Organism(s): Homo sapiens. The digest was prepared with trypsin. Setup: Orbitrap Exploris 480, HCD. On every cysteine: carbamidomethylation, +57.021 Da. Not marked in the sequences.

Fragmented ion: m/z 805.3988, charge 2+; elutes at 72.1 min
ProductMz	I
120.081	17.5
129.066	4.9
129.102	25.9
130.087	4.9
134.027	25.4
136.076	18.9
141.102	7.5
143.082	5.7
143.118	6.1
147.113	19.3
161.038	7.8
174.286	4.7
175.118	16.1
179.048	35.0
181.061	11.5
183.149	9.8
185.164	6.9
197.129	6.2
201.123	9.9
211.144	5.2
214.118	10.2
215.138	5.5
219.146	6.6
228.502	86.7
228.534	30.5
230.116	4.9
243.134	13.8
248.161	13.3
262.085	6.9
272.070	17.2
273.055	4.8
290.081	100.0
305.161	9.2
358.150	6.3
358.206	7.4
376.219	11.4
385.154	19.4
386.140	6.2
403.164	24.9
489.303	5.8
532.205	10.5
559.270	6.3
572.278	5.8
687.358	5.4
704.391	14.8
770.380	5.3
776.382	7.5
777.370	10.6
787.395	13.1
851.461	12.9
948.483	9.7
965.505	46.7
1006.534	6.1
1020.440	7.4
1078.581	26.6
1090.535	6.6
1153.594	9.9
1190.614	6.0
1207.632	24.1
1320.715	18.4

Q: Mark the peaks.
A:
147.113,y1 +K
248.161,y2 +T
376.219,y3 +Q
489.303,y4 +L
704.391,y6 +NT
851.461,y7 +F
965.505,y8 +N
1078.581,y9 +I
1207.632,y10 +E
1320.715,y11 +L
290.081,b2 +CQ[+0.9840]
403.164,b3 +L
532.205,b4 +E
1020.440,b8
129.102,y1-H2O
130.087,y1-NH3
358.206,y3-H2O
948.483,y8-NH3
1190.614,y10-NH3
272.070,b2-H2O
273.055,b2-NH3
385.154,b3-H2O
386.140,b3-NH3
262.085,a2
197.129,internal-TL-H2O
215.138,internal-TL
243.134,internal-Q[+0.9840]L
120.081,imm. F

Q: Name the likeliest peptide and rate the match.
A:
* CQ[+0.9840]LEINFNTLQTK (0.99)

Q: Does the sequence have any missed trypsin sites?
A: The peptide contains none.

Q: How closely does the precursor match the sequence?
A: Theoretical m/z 805.3982; mass error +0.8 ppm.